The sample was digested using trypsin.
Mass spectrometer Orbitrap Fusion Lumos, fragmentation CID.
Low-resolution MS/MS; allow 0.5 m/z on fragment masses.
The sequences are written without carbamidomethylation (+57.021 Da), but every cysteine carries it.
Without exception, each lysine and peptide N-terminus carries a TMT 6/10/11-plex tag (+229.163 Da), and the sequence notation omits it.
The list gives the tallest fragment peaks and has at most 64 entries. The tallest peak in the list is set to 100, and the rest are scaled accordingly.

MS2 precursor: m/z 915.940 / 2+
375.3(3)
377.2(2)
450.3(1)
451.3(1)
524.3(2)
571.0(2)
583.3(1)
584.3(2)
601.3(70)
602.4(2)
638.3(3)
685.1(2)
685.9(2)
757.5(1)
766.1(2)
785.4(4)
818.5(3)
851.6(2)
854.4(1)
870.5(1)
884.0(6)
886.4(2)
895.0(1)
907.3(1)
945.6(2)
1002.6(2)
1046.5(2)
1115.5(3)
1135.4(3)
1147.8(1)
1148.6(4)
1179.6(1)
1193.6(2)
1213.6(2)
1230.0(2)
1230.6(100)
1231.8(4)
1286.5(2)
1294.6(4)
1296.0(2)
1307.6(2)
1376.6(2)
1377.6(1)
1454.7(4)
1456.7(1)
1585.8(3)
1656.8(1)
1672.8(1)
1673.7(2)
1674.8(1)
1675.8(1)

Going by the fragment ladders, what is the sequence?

The precursor, m/z 915.940 with charge state 2+, has neutral mass 1829.865 Da.

We read the y series from the C-terminus, starting from water plus a proton (19.018):
y? 375.3: +356.3 = a gap (residues unknown)
y? 601.3: +226.0 = a gap, perhaps E + P, or L/I + L/I
y? 1046.5: +445.2 = a gap (residues unknown)
y? 1193.6: +147.1 = F
y? 1307.6: +114.0 = N
y? 1454.7: +147.1 = F
Step from the final y ion to the whole peptide (MH+): 376.2 = F with the terminal +229.16

b ions: N-terminus first, starting mass one proton (1.007):
b? 638.3: +637.3 = a gap (residues unknown)
b? 785.4: +147.1 = F
b? 945.6: +160.2 = C(+57.02)
b? 1115.5: +169.9 = a gap, perhaps A + V, or G + L/I
b? 1230.6: +115.1 = D
b? 1456.7: +226.1 = a gap, perhaps E + P, or L/I + L/I
b? 1585.8: +129.1 = E
b? 1656.8: +71.0 = A
Step from the last b ion to MH+ less water: 156.1 = R

Result: FFNFC<169.9>D<226.1>EAR, incomplete where a mass is shown.

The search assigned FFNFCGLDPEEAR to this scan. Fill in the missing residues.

The gap of 169.9 is GL, calculated 170.106.
The gap of 226.1 is PE, calculated 226.095.
The whole peptide comes to 1829.861 Da, against 1829.865 measured.

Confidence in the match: confident, 99%
Annotation:
375.3,y3
584.3,y5-NH3
601.3,y5
602.4,y5+i
638.3,b3
785.4,b4
945.6,b5
1046.5,y9
1115.5,b7
1193.6,y10
1213.6,b8-NH3
1230.6,b8
1231.8,b8+i
1307.6,y11
1454.7,y12
1456.7,b10
1585.8,b11
1656.8,b12